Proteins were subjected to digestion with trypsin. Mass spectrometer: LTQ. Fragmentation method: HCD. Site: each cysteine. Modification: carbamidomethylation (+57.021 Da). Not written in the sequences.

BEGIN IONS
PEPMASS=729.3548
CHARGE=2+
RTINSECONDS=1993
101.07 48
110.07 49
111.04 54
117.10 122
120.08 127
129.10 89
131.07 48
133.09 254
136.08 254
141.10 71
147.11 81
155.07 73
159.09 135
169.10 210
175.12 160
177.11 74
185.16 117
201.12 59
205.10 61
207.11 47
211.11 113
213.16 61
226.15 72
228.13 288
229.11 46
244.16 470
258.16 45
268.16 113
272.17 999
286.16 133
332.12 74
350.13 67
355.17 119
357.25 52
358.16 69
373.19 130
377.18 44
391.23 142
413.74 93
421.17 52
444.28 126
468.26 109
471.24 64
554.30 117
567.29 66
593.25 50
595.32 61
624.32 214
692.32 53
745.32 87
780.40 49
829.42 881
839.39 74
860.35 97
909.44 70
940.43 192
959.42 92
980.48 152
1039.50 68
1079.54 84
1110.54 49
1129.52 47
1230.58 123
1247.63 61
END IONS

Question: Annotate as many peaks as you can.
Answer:
175.12 → y1 +R
272.17 → y2 +P
745.32 → y6
860.35 → y7 +D
959.42 → y8 +V
1129.52 → y10 +GL
1230.58 → y11 +T
228.13 → b2 +VQ
211.11 → b2-NH3
101.07 → Q immonium
159.09 → W immonium

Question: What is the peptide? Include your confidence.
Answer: VQTGLVDGWDDPR
Confidence: 0.99

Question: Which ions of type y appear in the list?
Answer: y1, y2, y6, y7, y8, y10 and y11.

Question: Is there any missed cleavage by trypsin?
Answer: Missed cleavages: none.

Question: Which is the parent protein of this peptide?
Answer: Glutamate--tRNA ligase, cytoplasmic (At5g26710, O82462), residues 458 to 470 (not unique: other genes encoding it, 3).

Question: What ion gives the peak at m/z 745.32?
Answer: It is y6 at m/z 745.32: the last 6 residues (GWDDPR), charge 1+.